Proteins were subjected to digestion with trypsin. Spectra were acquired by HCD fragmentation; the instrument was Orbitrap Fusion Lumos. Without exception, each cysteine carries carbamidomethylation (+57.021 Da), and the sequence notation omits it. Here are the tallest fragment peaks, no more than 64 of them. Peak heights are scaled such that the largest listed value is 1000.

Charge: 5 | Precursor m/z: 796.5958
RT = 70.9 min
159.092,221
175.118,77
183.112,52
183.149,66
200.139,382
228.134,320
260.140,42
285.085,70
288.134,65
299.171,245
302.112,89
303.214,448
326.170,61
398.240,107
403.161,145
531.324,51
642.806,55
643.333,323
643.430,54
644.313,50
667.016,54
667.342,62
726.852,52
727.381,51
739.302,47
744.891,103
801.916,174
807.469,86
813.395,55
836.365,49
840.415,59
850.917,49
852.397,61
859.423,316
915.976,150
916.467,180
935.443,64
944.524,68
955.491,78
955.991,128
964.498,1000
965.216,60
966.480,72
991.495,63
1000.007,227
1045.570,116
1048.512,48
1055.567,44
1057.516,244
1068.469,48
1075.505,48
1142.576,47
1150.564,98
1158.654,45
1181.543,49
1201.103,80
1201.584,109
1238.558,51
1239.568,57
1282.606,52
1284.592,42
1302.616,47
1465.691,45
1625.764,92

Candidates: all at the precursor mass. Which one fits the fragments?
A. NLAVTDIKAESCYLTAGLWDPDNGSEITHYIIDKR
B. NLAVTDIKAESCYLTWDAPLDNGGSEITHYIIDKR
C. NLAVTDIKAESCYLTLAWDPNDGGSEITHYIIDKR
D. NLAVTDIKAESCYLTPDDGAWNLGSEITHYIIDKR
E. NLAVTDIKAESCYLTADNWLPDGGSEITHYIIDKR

B
Number of matched b and y ions: 16 for A, 25 for B, 18 for C, 16 for D and 19 for E.

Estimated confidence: firm, 99%
Annotation:
m/z 159.09: immonium W
m/z 175.12: y1
m/z 200.14: a2
m/z 228.13: b2
m/z 260.14: internal TW-CO
m/z 288.13: internal TW
m/z 299.17: b3
m/z 302.11: internal WD
m/z 303.21: y2
m/z 326.17: internal PLD
m/z 398.24: b4
m/z 403.16: internal TWD
m/z 531.32: y4
m/z 642.81: b12-H2O(2+)
m/z 643.33: y17(3+)
m/z 667.02: y18(3+)
m/z 744.89: y13(2+)
m/z 801.92: y14(2+)
m/z 807.47: y6
m/z 840.42: b15(2+)
m/z 850.92: y15-NH3(2+)
m/z 859.42: y15(2+)
m/z 915.98: y16(2+)
m/z 944.52: y7
m/z 955.49: y17-H2O(2+)
m/z 955.99: y17-NH3(2+)
m/z 964.50: y17(2+)
m/z 991.50: y18-NH3(2+)
m/z 1000.01: y18(2+)
m/z 1045.57: y8
m/z 1048.51: y19-H2O(2+)
m/z 1055.57: b10
m/z 1057.52: y19(2+)
m/z 1150.56: y20(2+)
m/z 1158.65: y9
m/z 1201.10: y21(2+)
m/z 1302.62: b12
m/z 1465.69: b13